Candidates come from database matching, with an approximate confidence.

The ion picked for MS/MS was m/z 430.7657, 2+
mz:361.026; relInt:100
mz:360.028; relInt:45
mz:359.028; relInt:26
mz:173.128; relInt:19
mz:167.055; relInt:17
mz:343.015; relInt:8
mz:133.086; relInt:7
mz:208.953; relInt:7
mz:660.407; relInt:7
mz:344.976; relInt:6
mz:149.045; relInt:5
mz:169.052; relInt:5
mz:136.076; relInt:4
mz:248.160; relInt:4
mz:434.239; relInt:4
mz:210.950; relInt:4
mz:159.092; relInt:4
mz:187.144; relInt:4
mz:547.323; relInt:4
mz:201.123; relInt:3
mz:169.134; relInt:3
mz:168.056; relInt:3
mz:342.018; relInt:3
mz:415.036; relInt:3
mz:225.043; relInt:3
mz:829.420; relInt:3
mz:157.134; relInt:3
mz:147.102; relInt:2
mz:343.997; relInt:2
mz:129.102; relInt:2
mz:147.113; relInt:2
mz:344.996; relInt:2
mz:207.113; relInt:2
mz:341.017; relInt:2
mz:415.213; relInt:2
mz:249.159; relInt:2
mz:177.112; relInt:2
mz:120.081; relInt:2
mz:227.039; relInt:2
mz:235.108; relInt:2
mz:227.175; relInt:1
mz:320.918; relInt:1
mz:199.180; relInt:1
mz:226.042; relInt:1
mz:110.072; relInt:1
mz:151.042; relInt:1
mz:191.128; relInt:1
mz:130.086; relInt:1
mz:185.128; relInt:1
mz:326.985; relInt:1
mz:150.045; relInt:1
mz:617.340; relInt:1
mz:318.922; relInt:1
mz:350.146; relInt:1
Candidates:
- SIILWTK	90%
PTMs: none | Chemical formula: C42H69N9O10 | Theoretical neutral mass: 859.5167 Da | Error: +0.1 ppm | Intensity explained: 14% | Source protein: Phospholipase A2-activating protein (Contains WD40 repeats) (A0A0F7SR46) | Position in protein: 182-188 | Taxon: Phaffia rhodozyma | Precursor neutral mass: 859.517 Da
Assignments: 129.102 is y(1)-H2O+ | 130.086 is y(1)-NH3+ | 147.113 is y(1)+ | 159.092 is imm W | 173.128 is a(2)+ | 201.123 is b(2)+ | 248.160 is y(2)+ | 434.239 is y(3)+ | 547.323 is y(4)+ | 660.407 is y(5)+

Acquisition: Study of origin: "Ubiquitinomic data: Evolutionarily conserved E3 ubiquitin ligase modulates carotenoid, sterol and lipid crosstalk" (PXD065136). Sample origin: Phaffia rhodozyma. Experimental condition: strain: CBS 6938; material: cells; time: 12 h culture; extract: K-ε-GG ubiquitin remnant peptide enrichment. Proteins were proteolysed with trypsin. Peptides were fragmented with HCD and the spectra were recorded on Q Exactive HF-X.